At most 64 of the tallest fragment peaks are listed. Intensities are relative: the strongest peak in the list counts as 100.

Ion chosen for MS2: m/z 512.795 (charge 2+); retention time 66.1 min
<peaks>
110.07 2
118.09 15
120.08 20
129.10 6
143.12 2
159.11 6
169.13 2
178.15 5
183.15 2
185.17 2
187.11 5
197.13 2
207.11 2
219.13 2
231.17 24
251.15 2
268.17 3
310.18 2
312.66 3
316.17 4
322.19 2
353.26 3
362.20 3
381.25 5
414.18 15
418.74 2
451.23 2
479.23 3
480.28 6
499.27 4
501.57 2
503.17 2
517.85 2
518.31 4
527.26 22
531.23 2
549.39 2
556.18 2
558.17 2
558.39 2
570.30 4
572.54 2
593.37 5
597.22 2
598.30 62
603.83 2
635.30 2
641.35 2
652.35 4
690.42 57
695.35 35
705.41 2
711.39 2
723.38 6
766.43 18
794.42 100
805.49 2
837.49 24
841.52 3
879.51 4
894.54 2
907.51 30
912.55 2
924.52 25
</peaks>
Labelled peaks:
mz,ion
118.09,y1+
231.17,y2+
414.18,b3+
527.26,b4+
598.30,b5+
695.35,b6+
794.42,b7+
907.51,b8+
499.27,a4+
570.30,a5+
766.43,a7+
879.51,a8+
169.13,int. PV-CO
197.13,int. PV
251.15,int. HL
268.17,int. APV
322.19,int. HLA
381.25,int. LAPV
451.23,int. EHLA
110.07,H immonium
120.08,F immonium
Call: FEHLAPVLV [near certain]
Bonds covered: 6 of 8
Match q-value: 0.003
Taxon: Homo sapiens
Precursor neutral mass: 1023.575 Da
Order taken from the database: F1-H3
Probably mixed in: VSFPIGIYK (2+, m/z 512.30): b2+ 187.11, y2+ 310.18, y4+ 480.28, y5+ 593.37, y6+ 690.42, y7+ 837.49, y8+ 924.52

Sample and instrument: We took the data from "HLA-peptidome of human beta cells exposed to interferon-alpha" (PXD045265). The biological source of the sample is Homo sapiens. Conditions of this sample: strain: ECN90 beta-cell line; material: pancreatic beta cells; treatment: interferon-alpha; fraction: odd HPLC fractions pool. No protease was added before measurement. The mass spectrometer was Q Exactive HF.